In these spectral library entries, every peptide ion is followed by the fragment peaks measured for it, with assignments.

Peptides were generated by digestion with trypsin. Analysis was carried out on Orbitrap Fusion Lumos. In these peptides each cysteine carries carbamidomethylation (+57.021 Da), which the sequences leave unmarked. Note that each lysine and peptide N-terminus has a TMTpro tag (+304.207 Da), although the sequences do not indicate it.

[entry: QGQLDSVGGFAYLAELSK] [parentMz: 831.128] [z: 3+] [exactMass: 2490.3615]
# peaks
120.081:10.3 = Imm-F
136.075:31.9 = Imm-Y
226.822:60.1
230.170:5.5
233.128:22.6
261.123:14.0
305.215:6.5 = cleaved tag
323.227:14.2
332.159:12.9
333.158:4.5 = internal GGFA
350.134:5.1
359.239:10.0
362.237:7.9
390.733:7.4
433.273:5.6 = b1
447.187:44.0
447.326:4.7
451.320:24.7 = y1
458.246:7.3
467.253:4.7
467.752:4.8
475.322:19.0
507.781:12.3
538.353:36.5 = y2
545.296:14.3
546.358:80.1
555.297:8.2
560.270:6.5
573.807:18.8
601.366:25.5
618.353:10.5 = b3
647.342:7.1
651.437:16.0 = y3
681.426:14.4
682.861:6.5
683.361:8.9
703.896:5.3
704.394:5.6
709.422:66.6
731.439:9.5 = b4
752.463:5.1
780.460:100.0
813.447:10.7
818.915:8.2
846.461:12.4 = b5
851.522:11.5 = y5
889.943:7.7
911.952:9.3
912.454:13.0
915.491:9.6 = b6-H2O
933.494:9.2 = b6
961.486:4.6
961.985:12.8
964.605:4.8 = y6
1018.527:5.5
1032.564:9.8 = b7
1111.569:7.5
1146.606:14.2 = b9
1193.094:4.9
1226.639:5.8
1227.644:7.2
1241.620:8.6
1353.664:8.0
1364.710:7.9 = b11
Probability correct: 0.99

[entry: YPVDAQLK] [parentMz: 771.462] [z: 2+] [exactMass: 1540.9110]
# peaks
226.814:8.0
226.830:7.3
230.170:10.8
233.179:8.1
304.230:3.2
305.214:21.0 = cleaved tag
312.155:6.0 = internal PVD
315.129:2.3 = internal DAQ
383.192:4.3 = internal PVDA
388.287:5.6
420.241:4.2
440.283:41.0 = a1
451.320:38.1 = y1
467.277:2.7
468.278:100.0 = b1
511.250:8.1 = internal PVDAQ
537.827:2.2 = y7++
564.295:2.4
564.404:23.7 = y2
565.365:2.5
596.339:2.4
602.362:2.5
624.336:6.0 = internal PVDAQL
636.405:4.7 = a3
664.399:11.3 = b3
675.437:3.8 = y3-NH3
678.447:2.3
692.463:11.3 = y3
695.335:6.4
735.467:7.4
762.457:4.1 = precursor-H2O++
762.945:2.7 = precursor-NH3++
763.500:34.4 = y4
779.426:31.2 = b4
808.419:6.7
842.474:2.1
848.552:2.9
850.464:9.1 = b5
861.501:2.1 = y5-NH3
865.441:6.0
878.527:17.4 = y5
913.510:8.1
917.520:2.3
919.532:4.8
950.529:2.8 = a6
977.603:3.2 = y6
978.519:20.1 = b6
1056.637:2.4 = y7-H2O
1057.626:2.3 = y7-NH3
1063.607:2.3 = a7
1074.648:72.5 = y7
1091.604:10.2 = b7
1092.577:4.2
1123.650:4.0
1148.608:2.2
1219.651:2.3
1237.712:6.6
1238.699:2.4
1309.744:5.2
1363.753:6.0
1380.783:39.9
1382.753:9.3
1384.787:16.2
1386.795:25.5
Probability correct: 0.99

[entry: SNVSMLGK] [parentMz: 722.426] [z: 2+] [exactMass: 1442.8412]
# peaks
226.811:6.4
226.827:25.6
230.170:12.2
233.179:7.4
305.214:11.7 = cleaved tag
364.252:2.5 = a1
388.287:6.3
391.247:2.6
392.246:12.9 = b1
450.316:2.9
451.319:14.7 = y1
478.294:3.1 = a2
488.278:3.6 = b2-H2O
505.286:5.7
506.289:26.0 = b2
507.338:9.2
508.341:43.0 = y2
576.362:4.2
577.362:16.3 = a3
604.353:4.9
605.357:27.1 = b3
620.423:4.3
621.426:24.1 = y3
664.395:4.0 = a4
674.380:6.3 = b4-H2O
678.366:1.9
689.936:3.9
691.384:4.2
692.389:35.1 = b4
712.920:3.2
713.416:9.2 = precursor-H2O++
751.464:3.8
752.465:17.1 = y4
777.428:2.2
795.433:9.9 = a5
804.417:3.1
805.418:11.6 = b5-H2O
822.426:7.7
823.430:34.8 = b5
838.495:5.4
839.497:32.2 = y5
891.480:2.2
908.524:4.7 = a6
918.510:2.4 = b6-H2O
935.514:6.4
936.514:30.0 = b6
938.564:9.3 = y6
993.534:13.5 = b7
1010.557:3.2
1011.543:6.8
1052.613:9.0 = y7
1059.569:2.4
1121.581:3.9
1129.578:2.5
1138.642:2.3
1139.644:8.2
1155.888:2.4
1214.682:10.4
1265.694:10.4
1281.715:21.9
1282.713:100.0
1285.718:12.2
1286.721:36.1
1288.728:53.8
Probability correct: 0.99

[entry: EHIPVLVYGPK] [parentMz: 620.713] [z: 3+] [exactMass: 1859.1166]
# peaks
136.075:10.7 = Imm-Y
169.133:19.8 = internal PV-CO
197.128:24.5 = internal PV
213.159:2.4 = internal VL
221.092:2.3 = internal YG
226.817:15.0
226.833:3.2
230.169:2.5
235.144:2.3
272.164:6.4
274.690:22.2 = y2++
282.217:3.7
286.161:28.3 = b2++
303.201:4.5 = y3++
305.215:3.8 = cleaved tag
310.212:32.3 = internal IPV
328.705:5.8
342.703:50.7 = b3++
381.285:5.5
388.287:2.8
391.229:43.3 = b4++
409.280:7.3 = internal PVLV
426.766:22.1
434.257:22.7 = b1
440.264:3.9
440.764:94.9 = b5++
451.319:30.7 = y1
483.307:9.3
497.305:36.2 = b6++
543.320:11.4 = a2
546.840:3.9 = b7++
547.367:3.5
548.372:54.0 = y2
566.346:3.4
570.309:4.6
571.315:93.1 = b2
580.341:4.1
604.392:2.6
605.393:68.8 = y3
656.404:23.0 = a3
683.396:6.1
684.399:100.0 = b3
693.426:3.1
694.430:3.7
745.487:1.6
767.456:2.0
768.457:49.7 = y4
781.451:1.3 = b4
852.522:1.1 = a5
857.491:1.1
867.524:15.1 = y5
880.519:6.2 = b5
980.609:6.6 = y6
981.601:1.2
993.602:4.3 = b6
1092.672:1.6 = b7
1374.629:1.2
Probability correct: 0.99

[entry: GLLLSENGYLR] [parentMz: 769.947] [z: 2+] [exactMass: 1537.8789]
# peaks
226.811:2.9
226.827:11.8
230.170:8.3
233.180:1.6
271.175:5.4 = y2-NH3
288.203:2.6 = y2
305.214:4.3 = cleaved tag
331.125:1.5 = internal SEN
351.248:2.0
362.236:10.0 = b1
381.727:1.3
388.145:2.7 = internal SENG
404.284:2.7
447.326:4.2 = a2
451.268:1.8 = y3
451.320:5.4
475.320:14.6 = b2
491.262:1.9 = y4-NH3
506.187:1.4
508.286:4.0 = y4
544.817:8.9
551.350:1.3
560.412:2.4 = a3
588.404:18.1 = b3
605.304:4.7 = y5-NH3
605.393:1.4
614.835:1.7
622.330:24.8 = y5
636.295:1.3
646.391:1.4
679.416:1.7
701.488:18.2 = b4
751.370:3.4 = y6
760.940:7.5 = precursor-H2O++
780.459:2.6
788.520:6.5 = b5
838.404:12.0 = y7
860.484:1.3
889.568:1.9 = a6
899.550:2.7 = b6-H2O
917.566:6.1 = b6
934.463:1.7 = y8-NH3
951.488:12.9 = y8
974.580:1.7
1031.604:3.0 = b7
1064.573:13.0 = y9
1088.627:10.2 = b8
1155.949:2.1
1177.656:6.5 = y10
1223.696:3.2 = a9
1234.676:8.4
1251.685:6.0 = b9
1288.705:1.7
1291.702:2.9
1309.723:11.9
1360.725:11.0
1377.749:100.0
1380.758:18.5
1381.759:51.8
1383.766:85.4
1405.747:6.7
1409.751:3.7
1410.762:4.2
1412.768:7.1
Probability correct: 0.99